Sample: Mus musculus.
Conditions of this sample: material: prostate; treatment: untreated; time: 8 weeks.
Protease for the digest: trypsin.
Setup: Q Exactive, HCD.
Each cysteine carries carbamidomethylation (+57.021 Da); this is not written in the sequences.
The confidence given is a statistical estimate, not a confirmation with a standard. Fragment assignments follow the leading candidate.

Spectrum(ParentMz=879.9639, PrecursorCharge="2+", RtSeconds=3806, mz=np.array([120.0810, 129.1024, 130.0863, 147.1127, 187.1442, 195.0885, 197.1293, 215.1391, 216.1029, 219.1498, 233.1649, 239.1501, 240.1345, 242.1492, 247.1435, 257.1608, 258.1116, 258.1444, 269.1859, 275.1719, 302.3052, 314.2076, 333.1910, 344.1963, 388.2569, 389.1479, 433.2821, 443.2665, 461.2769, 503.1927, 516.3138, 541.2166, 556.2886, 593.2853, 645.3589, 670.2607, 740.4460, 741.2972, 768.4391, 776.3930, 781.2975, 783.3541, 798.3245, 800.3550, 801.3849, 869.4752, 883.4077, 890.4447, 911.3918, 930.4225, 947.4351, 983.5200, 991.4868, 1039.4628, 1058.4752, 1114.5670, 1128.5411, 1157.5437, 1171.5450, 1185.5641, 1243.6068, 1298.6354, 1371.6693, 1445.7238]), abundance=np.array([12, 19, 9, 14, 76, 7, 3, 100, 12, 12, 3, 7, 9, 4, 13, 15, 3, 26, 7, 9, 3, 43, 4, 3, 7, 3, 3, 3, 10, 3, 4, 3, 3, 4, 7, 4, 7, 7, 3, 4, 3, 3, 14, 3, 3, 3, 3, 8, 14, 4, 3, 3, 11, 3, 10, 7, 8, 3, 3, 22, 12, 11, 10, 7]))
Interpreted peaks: 120.08 imm(F), 129.10 y1-H2O+, 130.09 y1-NH3+, 147.11 y1+, 187.14 a2+, 195.09 int(GH), 197.13 b2-H2O+, 215.14 b2+, 219.15 int(VF-CO), 242.15 int(QI), 247.14 int(VF), 257.16 y2-H2O+, 258.14 y2-NH3+, 275.17 y2+, 314.21 b3+, 388.26 y3+, 389.15 int(MEQ), 433.28 a4+, 443.27 b4-H2O+, 461.28 b4+, 503.19 int(NMEQ), 516.31 y4+, 593.29 y10++, 645.36 y5+, 740.45 a7+, 768.44 b7+, 776.39 y6+, 869.48 b8+, 890.44 y7+, 983.52 b9+, 991.49 y8+, 1114.57 b10+, 1128.54 y9+, 1185.56 y10+, 1243.61 b11+, 1298.64 y11+, 1371.67 b12+, 1445.72 y12+
Match: TLVFLGHTNMEQIQK
Est. probability: 0.99
Chemical formula: C78H127N21O23S; Calculated mass: 1757.9134 Da; Precursor error: -0.1 ppm; Explained intensity: 79%; Bond coverage: 13 of 14